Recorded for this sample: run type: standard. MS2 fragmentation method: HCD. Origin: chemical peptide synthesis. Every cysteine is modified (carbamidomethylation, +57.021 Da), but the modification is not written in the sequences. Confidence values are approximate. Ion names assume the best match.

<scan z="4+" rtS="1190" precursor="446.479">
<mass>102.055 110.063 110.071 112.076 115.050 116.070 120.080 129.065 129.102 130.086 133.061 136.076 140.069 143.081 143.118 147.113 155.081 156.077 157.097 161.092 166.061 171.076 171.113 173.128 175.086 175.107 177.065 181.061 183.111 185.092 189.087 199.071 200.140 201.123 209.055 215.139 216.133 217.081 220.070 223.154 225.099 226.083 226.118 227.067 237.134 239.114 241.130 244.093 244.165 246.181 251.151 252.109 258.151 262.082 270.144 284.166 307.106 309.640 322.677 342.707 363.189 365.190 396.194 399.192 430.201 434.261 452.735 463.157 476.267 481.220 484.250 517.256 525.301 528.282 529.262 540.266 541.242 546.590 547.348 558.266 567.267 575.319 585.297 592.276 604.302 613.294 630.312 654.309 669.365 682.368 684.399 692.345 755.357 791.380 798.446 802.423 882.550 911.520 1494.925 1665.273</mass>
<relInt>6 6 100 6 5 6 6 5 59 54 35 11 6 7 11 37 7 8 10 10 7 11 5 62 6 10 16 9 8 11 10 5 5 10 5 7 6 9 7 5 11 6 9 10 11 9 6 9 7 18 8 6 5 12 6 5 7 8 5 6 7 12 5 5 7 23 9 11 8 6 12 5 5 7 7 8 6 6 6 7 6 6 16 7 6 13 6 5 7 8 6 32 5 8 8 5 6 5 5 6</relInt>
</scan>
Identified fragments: y(1) +K at 147.11, y(2) +V at 246.18, y(4) +ST at 434.26, y(5) +I at 547.35, y(6) +H at 684.40, y(6)^2+ at 342.71, y(7) +N at 798.45, y(8) +I at 911.52, y(10)^2+ +TH at 575.32, y(12)^2+ +ST at 669.37, b(2) +DQ at 244.09, y(1)-H2O at 129.10, y(1)-NH3 at 130.09, b(2)-H2O at 226.08, b(2)-NH3 at 227.07, b(10)-H2O^2+ at 541.24, internal HIN at 365.19, H immonium at 110.07
Rank 1: DQTTSTTHINHISTVK, probability 0.99
Modifications: none
Elemental formula: C74H123N23O28
Cleavages seen: 10 of 15